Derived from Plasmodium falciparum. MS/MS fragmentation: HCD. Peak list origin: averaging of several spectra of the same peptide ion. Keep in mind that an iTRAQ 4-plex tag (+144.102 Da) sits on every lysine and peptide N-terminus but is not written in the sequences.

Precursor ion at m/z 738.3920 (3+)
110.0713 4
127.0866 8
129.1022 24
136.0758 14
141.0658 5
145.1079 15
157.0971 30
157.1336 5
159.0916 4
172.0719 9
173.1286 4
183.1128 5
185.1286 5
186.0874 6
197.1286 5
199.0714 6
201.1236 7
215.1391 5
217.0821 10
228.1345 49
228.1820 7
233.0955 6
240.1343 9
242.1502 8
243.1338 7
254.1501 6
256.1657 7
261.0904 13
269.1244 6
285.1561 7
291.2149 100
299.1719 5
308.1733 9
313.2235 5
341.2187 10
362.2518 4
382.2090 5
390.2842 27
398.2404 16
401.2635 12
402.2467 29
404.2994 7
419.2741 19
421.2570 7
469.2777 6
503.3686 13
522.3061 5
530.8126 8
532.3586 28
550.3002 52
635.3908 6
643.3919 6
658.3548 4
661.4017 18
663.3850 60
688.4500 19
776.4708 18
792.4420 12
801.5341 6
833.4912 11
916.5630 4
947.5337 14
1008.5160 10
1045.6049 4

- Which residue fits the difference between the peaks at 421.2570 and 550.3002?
  The spacing comes out at 129.0432. That corresponds to glutamate (E), residue mass 129.0426.

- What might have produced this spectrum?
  {"YLELIGNLESEM(ox)ELQK": 0.99}

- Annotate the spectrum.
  [(291.2149, "y1 +K"), (419.2741, "y2 +Q"), (532.3586, "y3 +L"), (661.4017, "y4 +E"), (308.1733, "b1 +Y"), (421.2570, "b2 +L"), (550.3002, "b3 +E"), (663.3850, "b4 +L"), (776.4708, "b5 +I"), (833.4912, "b6 +G"), (947.5337, "b7 +N"), (401.2635, "y2-H2O"), (402.2467, "y2-NH3"), (643.3919, "y4-H2O"), (522.3061, "a3"), (635.3908, "a4"), (172.0719, "int GN"), (199.0714, "int ES-H2O"), (215.1391, "int LE-CO"), (217.0821, "int ES"), (228.1345, "int NL"), (242.1502, "int LQ"), (243.1338, "int LE"), (285.1561, "int IGN"), (398.2404, "int LIGN"), (136.0758, "imm Y"), (145.1079, "cleaved tag")]

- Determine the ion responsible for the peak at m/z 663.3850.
  The identity of the m/z 663.3850 peak is b4: the first 4 residues (YLEL), charge 1+.

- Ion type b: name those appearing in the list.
  b1, b2, b3, b4, b5, b6 and b7.

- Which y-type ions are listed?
  y1, y2, y3 and y4.